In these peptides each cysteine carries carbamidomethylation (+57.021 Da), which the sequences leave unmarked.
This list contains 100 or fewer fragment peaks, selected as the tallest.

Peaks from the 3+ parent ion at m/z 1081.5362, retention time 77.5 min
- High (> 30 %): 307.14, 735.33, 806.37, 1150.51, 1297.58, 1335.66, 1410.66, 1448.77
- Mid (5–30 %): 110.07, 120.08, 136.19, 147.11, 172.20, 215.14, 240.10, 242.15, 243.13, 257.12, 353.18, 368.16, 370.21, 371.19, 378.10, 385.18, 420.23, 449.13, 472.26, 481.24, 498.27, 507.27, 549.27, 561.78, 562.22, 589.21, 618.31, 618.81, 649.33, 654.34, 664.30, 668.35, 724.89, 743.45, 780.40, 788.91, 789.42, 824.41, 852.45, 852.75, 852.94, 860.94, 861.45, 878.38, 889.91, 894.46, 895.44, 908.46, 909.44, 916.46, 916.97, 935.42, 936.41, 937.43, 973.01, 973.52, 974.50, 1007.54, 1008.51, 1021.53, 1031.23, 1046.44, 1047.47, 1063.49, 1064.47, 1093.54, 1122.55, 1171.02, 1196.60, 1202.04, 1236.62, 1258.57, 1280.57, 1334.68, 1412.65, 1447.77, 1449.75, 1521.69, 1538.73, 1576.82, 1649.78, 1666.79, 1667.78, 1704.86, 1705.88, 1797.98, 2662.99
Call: LELCAVHALN(+0.98)NVLQQQLFSQEAADEICK (30%) / anything else (70%)
Interpreted peaks: imm. H (110.07), imm. F (120.08), y1 (147.11), a2 (215.14), internal-LQ (242.15), b2 (243.13), internal-QQ (257.12), y2 (307.14), internal-LQQ (370.21), internal-QQQ (385.18), y3 (420.23), internal-LQQQ (498.27), y4 (549.27), b10++ (561.78), b11++ (618.81), y5 (664.30), b12++ (668.35), b13++ (724.89), y6 (735.33), b14-NH3++ (780.40), b14++ (788.91), b14++ M+1 (789.42), y7 (806.37), b15++ (852.94), b8 (894.46), b16-NH3++ (908.46), b16++ (916.97), y8 (935.42), b17++ (973.52), b9 (1007.54), y9-NH3 (1046.44), y9 (1063.49), b10 (1122.55), y10 (1150.51), b11 (1236.62), y11-NH3 (1280.57), y11 (1297.58), b12 (1335.66), y12 (1410.66), b13 (1448.77), y13-NH3 (1521.69), y13 (1538.73), b14 (1576.82), y14-NH3 (1649.78), y14 (1666.79), b15 (1704.86), b15 M+1 (1705.88)

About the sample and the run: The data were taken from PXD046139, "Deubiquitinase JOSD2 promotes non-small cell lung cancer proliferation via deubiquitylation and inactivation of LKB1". The biological source of the sample is Homo sapiens. The study asks how the deubiquitinase JOSD2 promotes non-small cell lung cancer growth, and it identifies LKB1 as a substrate whose kinase activity JOSD2 suppresses. Sample details: material: cell lysate affinity pull-down. Enzyme used for proteolysis: trypsin. Acquisition details: instrument Q Exactive Plus, fragmentation HCD.